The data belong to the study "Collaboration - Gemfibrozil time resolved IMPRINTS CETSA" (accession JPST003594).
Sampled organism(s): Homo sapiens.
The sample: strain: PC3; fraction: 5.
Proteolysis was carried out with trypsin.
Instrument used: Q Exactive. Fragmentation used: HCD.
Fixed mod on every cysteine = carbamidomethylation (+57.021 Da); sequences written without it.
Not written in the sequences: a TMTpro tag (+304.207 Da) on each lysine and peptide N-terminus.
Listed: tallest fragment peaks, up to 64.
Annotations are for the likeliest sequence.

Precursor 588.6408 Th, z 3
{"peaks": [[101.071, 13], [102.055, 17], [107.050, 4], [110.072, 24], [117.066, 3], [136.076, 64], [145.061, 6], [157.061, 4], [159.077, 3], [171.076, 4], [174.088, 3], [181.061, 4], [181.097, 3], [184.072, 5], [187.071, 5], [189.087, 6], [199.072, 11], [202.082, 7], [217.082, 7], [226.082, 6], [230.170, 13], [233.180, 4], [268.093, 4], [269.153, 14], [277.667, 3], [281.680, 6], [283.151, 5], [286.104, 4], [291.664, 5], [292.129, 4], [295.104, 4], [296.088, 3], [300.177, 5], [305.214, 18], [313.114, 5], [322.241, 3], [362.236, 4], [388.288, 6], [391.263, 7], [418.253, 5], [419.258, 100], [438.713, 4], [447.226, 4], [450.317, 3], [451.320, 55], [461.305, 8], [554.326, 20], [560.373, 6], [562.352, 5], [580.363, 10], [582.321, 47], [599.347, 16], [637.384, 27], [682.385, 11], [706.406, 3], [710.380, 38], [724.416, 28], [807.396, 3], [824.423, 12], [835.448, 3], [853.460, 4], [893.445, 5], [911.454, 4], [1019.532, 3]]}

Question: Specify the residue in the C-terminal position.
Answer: Lysine (K)

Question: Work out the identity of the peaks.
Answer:
451.320 → y1 +K
580.363 → y2 +E
637.384 → y3 +G
724.416 → y4 +S
853.460 → y5 +E
419.258 → b1 +N
582.321 → b2 +Y
710.380 → b3 +Q
824.423 → b4 +N
911.454 → b5 +S
562.352 → y2-H2O
281.680 → y2-H2O++
706.406 → y4-H2O
835.448 → y5-H2O
807.396 → b4-NH3
893.445 → b5-H2O
391.263 → a1
554.326 → a2
682.385 → a3
117.066 → internal SG-CO
145.061 → internal SG
159.077 → internal GE-CO
174.088 → internal NS-CO
184.072 → internal NS-H2O
187.071 → internal GE
189.087 → internal SE-CO
199.072 → internal SE-H2O
202.082 → internal NS
217.082 → internal SE
292.129 → internal YQ
101.071 → immonium Q
102.055 → immonium E
136.076 → immonium Y
305.214 → cleaved tag

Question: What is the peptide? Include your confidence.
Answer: NYQNSESGEK
Confidence: 99%

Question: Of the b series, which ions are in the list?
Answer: b1, b2, b3, b4 and b5.

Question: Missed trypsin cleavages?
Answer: No missed sites.